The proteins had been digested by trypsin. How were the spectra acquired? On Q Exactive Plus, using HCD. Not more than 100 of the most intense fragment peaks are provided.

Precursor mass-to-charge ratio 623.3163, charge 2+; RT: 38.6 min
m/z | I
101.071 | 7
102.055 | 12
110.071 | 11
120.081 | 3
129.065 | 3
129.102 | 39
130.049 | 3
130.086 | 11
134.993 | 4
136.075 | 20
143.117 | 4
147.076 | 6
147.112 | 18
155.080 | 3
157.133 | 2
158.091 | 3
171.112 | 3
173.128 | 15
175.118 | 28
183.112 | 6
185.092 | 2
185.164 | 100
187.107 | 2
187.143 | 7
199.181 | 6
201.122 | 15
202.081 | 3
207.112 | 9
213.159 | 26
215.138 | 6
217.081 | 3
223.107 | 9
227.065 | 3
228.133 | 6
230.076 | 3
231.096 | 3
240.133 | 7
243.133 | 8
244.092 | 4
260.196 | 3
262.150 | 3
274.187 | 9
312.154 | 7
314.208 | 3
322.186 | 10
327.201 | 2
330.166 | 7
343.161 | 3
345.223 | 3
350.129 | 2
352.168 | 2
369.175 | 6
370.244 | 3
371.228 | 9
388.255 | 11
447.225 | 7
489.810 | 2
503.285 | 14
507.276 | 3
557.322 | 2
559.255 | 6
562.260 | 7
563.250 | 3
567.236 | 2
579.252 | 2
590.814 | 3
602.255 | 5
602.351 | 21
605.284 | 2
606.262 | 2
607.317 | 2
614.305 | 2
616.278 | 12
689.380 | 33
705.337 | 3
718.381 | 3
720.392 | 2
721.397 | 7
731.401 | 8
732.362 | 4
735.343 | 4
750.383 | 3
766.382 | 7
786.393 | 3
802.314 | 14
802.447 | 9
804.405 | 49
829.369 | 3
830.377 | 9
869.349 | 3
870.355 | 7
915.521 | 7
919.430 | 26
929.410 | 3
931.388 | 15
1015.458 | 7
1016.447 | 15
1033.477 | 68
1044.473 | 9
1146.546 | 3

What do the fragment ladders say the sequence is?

Precursor m/z = 623.3163, charge = 2+, neutral mass = 1244.618 Da.

Stepping through the y ions from the C-terminus, beginning from water plus a proton (19.018):
y1 147.112: +128.094 = K
y2 260.196: +113.084 = L/I
y3 388.255: +128.059 = Q
y4 503.285: +115.030 = D
y5 602.351: +99.066 = V
y6 689.380: +87.029 = S
y7 804.405: +115.025 = possibly D
y8 919.430: +115.025 = D
y9 1033.477: +114.047 = N
MH+ exceeds the last y ion by 212.15, corresponding to a mass that would fit L/I + V

In the b series, reading runs from the N-terminus and begins at a proton (1.007):
b2 213.159: +212.152 = a mass that would fit L/I + V
b3 327.201: +114.042 = N

Putting the steps together: {212.152}ND{115.025}SVDQLK. This is not a full sequence. Leu and Ile weigh the same, so both are written L.

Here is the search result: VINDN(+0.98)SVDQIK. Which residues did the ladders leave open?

Gap 212.152 -> VI (212.152)
Gap 115.025 -> N(+0.98) (115.027)
Calculated mass 1244.625 Da; observed 1244.618 Da.

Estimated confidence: 0.99
Peaks accounted for: 185.164 = a2; 1033.477 = y9; 804.405 = y7; 129.102 = y1-H2O; 689.380 = y6; 919.430 = y8; 213.159 = b2; 602.351 = y5; 147.112 = y1; 1016.447 = y9-NH3; 503.285 = y4; 130.086 = y1-NH3; 388.255 = y3; 371.228 = y3-NH3; 1015.458 = y9-H2O; 101.071 = immonium Q; 228.133 = int(IN); 244.092 = int(DQ); 260.196 = y2; 370.244 = y3-H2O; 230.076 = int(ND); 343.161 = int(IND); 202.081 = int(ND-CO); 786.393 = y7-H2O; 327.201 = b3; 187.107 = int(SV)